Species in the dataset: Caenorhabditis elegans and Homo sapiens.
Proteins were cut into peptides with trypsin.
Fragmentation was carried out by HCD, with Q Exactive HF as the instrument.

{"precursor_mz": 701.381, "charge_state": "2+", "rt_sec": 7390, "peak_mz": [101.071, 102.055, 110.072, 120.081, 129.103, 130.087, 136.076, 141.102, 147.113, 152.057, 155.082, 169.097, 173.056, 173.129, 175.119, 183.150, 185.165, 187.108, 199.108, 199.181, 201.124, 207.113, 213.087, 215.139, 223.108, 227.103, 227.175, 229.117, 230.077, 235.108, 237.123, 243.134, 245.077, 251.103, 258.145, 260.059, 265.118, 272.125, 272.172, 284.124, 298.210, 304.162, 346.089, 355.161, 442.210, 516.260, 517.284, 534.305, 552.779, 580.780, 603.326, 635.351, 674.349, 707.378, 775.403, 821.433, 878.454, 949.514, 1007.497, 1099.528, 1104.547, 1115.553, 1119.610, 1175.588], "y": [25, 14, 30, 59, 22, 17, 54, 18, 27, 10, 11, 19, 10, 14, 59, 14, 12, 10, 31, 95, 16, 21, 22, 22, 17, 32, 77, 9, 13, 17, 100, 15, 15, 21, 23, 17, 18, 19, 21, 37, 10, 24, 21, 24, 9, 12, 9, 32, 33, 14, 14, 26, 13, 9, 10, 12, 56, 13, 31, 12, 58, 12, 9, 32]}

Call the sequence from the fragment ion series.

The precursor's neutral mass is 1400.747 Da, given m/z 701.381 and charge 2+.

y series, reading in from the C-terminus, initial value water plus a proton (19.018):
y1 175.119: +156.101 = R
y ion 534.305: +359.186 = an open gap
y ion 635.351: +101.046 = T
y ion 821.433: +186.082 = W
y ion 878.454: +57.021 = G
y ion 1007.497: +129.043 = E
y ion 1104.547: +97.050 = P
y ion 1175.588: +71.041 = A
The gap from the last y ion to the whole peptide (MH+) is 226.17, which corresponds to a gap consistent with L/I + L/I

Take a proton (1.007) as the start and read the b series from the N-terminus:
b2 227.175: +226.168 = a gap consistent with L/I + L/I
b3 298.210: +71.035 = A

The steps fix {226.168}APEGWT{359.186}R, where a mass stands for residues that they leave open.

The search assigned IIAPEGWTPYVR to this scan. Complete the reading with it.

- II: calculated 226.168, observed 226.168
- PYV: calculated 359.185, observed 359.186
Peptide mass: 1400.745 Da (calculated).

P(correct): 0.99
Peak annotations: 199.181 is a2, 227.175 is b2, 175.119 is y1, 1104.547 is y9, 878.454 is y7, 136.076 is imm. Y, 284.124 is int PEG, 552.779 is y9^2+, 1175.588 is y10, 534.305 is y4, 1007.497 is y8, 635.351 is y5, 355.161 is int APEG, 102.055 is imm. E, 821.433 is y6, 298.210 is b3, 442.210 is int GWTP